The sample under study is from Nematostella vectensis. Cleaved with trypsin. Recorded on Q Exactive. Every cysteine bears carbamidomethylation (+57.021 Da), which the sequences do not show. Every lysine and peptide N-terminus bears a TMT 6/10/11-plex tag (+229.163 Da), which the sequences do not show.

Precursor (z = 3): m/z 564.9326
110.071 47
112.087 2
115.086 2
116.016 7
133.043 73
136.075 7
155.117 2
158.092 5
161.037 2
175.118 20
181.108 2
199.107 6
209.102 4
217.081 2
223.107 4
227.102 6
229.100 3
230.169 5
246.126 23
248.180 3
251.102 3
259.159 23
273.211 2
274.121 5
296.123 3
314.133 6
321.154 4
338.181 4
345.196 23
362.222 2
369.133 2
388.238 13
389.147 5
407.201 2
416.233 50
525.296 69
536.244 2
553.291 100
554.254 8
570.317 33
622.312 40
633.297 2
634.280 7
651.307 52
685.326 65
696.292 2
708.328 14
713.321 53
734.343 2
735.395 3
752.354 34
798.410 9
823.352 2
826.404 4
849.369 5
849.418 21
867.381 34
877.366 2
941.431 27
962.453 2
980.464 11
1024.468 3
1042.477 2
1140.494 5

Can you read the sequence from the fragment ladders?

The neutral mass calculated from the precursor m/z 564.9326 and charge 3+ is 1691.776 Da.

y series, C-terminal residue first, counted from water plus a proton (19.018):
y1 175.118: +156.100 = R
y2 338.181: +163.063 = Y
y4 554.254: +216.073 = perhaps D + T, or E + S (order unknown)
y5 651.307: +97.053 = P
y6 752.354: +101.047 = T
y7 867.381: +115.027 = D
y8 980.464: +113.083 = L/I
y9 1140.494: +160.030 = C(+57.02)
Delta (MH+ - last y): 552.29 = perhaps H + W, after taking off the terminal +229.16 (order unknown)

Stepping through the b ions from the N-terminus, beginning from a proton (1.007):
b1 345.196: +344.189 = tentatively D, after taking off the terminal +229.16
b2 416.233: +71.037 = A
b3 553.291: +137.058 = H
b4 713.321: +160.030 = C(+57.02)
b5 826.404: +113.083 = L/I
b6 941.431: +115.027 = D
b7 1042.477: +101.046 = T

Reading, N- to C-terminus: (344.189 Da)AHCLDTP(216.073 Da)YR (unresolved stretches are given as masses). Any L could be I.

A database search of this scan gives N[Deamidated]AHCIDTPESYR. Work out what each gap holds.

[TMT6plex]-N[Deamidated] accounts for the 344.189 gap (calc. 344.190).
ES accounts for the 216.073 gap (calc. 216.075).
Total: 1691.778 Da calculated, 1691.776 Da from the precursor.

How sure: 0.99
Explained peaks: imm H at 110.071; imm R-NH3 at 112.087; imm C(cam) at 133.043; imm Y at 136.075; y1-NH3+ at 158.092; y1+ at 175.118; int. AH-CO at 181.108; int. TP at 199.107; int. AH at 209.102; int. DT at 217.081; int. SY-CO at 223.107; int. PE at 227.102; cleaved tag at 230.169; int. CI-CO at 246.126; int. SY at 251.102; int. CI at 274.121; int. DTP-H2O at 296.123; int. DTP at 314.133; y2-NH3+ at 321.154; y2+ at 338.181; b1+ at 345.196; int. AHC at 369.133; a2+ at 388.238; int. CID at 389.147; y3-H2O+ at 407.201; b2+ at 416.233; a3+ at 525.296; y4-H2O+ at 536.244; b3+ at 553.291; y4+ at 554.254; y5-H2O+ at 633.297; y5-NH3+ at 634.280; y5+ at 651.307; a4+ at 685.326; b4-NH3+ at 696.292; b4+ at 713.321; y6-H2O+ at 734.343; y6+ at 752.354; a5+ at 798.410; b5+ at 826.404; y7-H2O+ at 849.369; y7+ at 867.381; b6+ at 941.431; y8-H2O+ at 962.453; y8+ at 980.464; b7-H2O+ at 1024.468; b7+ at 1042.477; y9+ at 1140.494